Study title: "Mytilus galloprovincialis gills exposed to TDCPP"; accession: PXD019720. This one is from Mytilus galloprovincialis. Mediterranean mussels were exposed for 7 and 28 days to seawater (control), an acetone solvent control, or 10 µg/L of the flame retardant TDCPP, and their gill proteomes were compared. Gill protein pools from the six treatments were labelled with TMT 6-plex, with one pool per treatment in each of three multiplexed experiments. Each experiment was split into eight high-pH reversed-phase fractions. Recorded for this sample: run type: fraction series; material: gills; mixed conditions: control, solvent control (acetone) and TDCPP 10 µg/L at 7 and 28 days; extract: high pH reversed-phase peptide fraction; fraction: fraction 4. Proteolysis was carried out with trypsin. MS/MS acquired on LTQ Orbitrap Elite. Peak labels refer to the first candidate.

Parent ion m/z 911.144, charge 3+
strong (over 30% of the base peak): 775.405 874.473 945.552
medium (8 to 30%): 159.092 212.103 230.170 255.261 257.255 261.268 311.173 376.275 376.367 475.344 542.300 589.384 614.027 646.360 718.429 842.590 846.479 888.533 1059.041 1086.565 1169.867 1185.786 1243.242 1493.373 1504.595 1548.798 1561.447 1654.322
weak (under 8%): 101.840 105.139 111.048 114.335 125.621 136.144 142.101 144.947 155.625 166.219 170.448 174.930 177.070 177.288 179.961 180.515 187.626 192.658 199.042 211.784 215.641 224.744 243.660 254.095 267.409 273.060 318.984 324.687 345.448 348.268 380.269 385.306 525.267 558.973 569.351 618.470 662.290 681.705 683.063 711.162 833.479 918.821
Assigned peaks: 376.275 [y1 +K[+229.1629]], 475.344 [y2 +V], 589.384 [y3 +N], 718.429 [y4 +E], 888.533 [y6 +GL], 945.552 [y7 +G], 646.360 [b4], 775.405 [b5 +E], 874.473 [b6 +V], 846.479 [a6], 212.103 [internal PN], 311.173 [internal VPN], 159.092 [immonium W], 230.170 [cleaved tag]
Best candidate: [+229.1629]-ETSVEVPNVSWDDVGGLENVK[+229.1629] [0.90]
Modified residues: a TMT 6/10/11-plex tag on the N-terminus and a TMT 6/10/11-plex tag on K21
Formula: C114[13C]8H193N27[15N]2O41
Calculated mass: 2730.4118 Da
Cleavages seen: 9 of 20
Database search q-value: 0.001
Protein match: Transitional endoplasmic reticulum ATPase (MGAL_10B073396, A0A8B6DJV9)
Protein's organism: Mytilus galloprovincialis
Precursor neutral mass: 2730.410 Da
Stretches of unproven order: E1-V4, P7-V14, G16-L17